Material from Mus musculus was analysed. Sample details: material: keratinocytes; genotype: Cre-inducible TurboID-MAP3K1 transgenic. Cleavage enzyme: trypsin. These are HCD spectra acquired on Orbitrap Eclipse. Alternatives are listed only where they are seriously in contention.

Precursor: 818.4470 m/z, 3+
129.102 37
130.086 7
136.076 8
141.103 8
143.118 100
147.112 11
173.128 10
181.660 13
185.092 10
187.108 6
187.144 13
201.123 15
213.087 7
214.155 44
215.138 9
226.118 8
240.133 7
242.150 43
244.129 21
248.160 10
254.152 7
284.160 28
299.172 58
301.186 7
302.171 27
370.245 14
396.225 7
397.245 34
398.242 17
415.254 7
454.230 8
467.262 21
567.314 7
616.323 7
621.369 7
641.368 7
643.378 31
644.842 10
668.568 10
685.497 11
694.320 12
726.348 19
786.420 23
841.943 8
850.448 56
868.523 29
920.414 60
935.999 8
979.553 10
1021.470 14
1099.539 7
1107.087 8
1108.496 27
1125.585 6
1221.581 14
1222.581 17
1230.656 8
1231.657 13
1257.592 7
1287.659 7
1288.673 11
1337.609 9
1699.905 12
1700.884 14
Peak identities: a1 at 143.118; b3 at 299.172; y16^2+ at 850.448; a2 at 214.155; b2 at 242.150; y1-H2O at 129.102; y6 at 643.378; y8 at 868.523; int GVS at 244.129; b5-H2O at 467.262; b4 at 398.242; a4 at 370.245; y16 at 1699.905; y1 at 147.112; y2 at 248.160; y9-NH3 at 979.553; int PS at 185.092; int QP at 226.118; y16-NH3^2+ at 841.943; int PKPAVQ at 621.369; b7 at 641.368; int PAVQ at 396.225; y1-NH3 at 130.086; int VS at 187.108
Candidate sequences:
1. (cam)-LAGVSVGLPSSTTTEQPKPAVQTK: 40%
2. anything else: 60%